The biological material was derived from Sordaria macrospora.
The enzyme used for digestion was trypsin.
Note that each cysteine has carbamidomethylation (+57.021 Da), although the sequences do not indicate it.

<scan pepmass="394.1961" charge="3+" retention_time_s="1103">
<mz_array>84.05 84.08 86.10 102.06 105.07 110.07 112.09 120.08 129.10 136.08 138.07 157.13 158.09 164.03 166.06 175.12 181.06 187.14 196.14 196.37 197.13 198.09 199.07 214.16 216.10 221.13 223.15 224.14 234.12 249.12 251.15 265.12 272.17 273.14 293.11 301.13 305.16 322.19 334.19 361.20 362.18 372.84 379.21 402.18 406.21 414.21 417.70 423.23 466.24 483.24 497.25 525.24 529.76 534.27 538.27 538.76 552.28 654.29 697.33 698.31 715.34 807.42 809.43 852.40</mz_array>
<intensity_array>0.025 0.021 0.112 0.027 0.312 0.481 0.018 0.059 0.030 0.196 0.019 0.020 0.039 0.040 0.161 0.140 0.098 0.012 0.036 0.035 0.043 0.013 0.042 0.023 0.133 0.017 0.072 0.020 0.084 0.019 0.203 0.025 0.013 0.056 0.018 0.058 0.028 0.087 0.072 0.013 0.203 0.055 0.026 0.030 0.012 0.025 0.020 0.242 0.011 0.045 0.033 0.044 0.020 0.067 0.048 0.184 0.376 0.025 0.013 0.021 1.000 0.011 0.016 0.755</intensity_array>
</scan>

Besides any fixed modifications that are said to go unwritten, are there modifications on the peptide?
No reportable modification.

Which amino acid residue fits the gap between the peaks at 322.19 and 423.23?
That is a gap of 101.04, so it matches threonine (T) (residue mass 101.05).

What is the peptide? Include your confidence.
SQIHYETFR
Estimated confidence: secure, 99%

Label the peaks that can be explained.
- 715.34: y5
- 852.40: y6
- 110.07: immonium H
- 552.28: y4
- 423.23: y3
- 251.15: int. IH
- 136.08: immonium Y
- 538.76: y8-NH3²⁺
- 175.12: y1
- 216.10: b2
- 86.10: immonium L/I
- 322.19: y2
- 223.15: int. IH-CO
- 534.27: y4-H2O
- 120.08: immonium F
- 301.13: int. HY
- 273.14: int. HY-CO
- 538.27: y8-H2O²⁺
- 483.24: y7²⁺
- 199.07: b2-NH3
- 158.09: y1-NH3
- 305.16: y2-NH3
- 102.06: immonium E
- 379.21: int. QIH
- 84.05: immonium E-H2O
- 414.21: int. IHY
- 265.12: int. YE-CO
- 698.31: y5-NH3
- 417.70: y6-H2O²⁺
- 249.12: int. TF
- 293.11: int. YE
- 112.09: immonium R-NH3
- 221.13: int. TF-CO
- 697.33: y5-H2O
- 198.09: b2-H2O
- 406.21: y3-NH3
- 466.24: b4

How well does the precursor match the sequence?
The calculated m/z equals 394.1964; accordingly, the error equals -0.7 ppm.

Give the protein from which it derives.
Septin-type G domain-containing protein (SMACR_07250, A0A8S8ZL70), residues 289 to 297.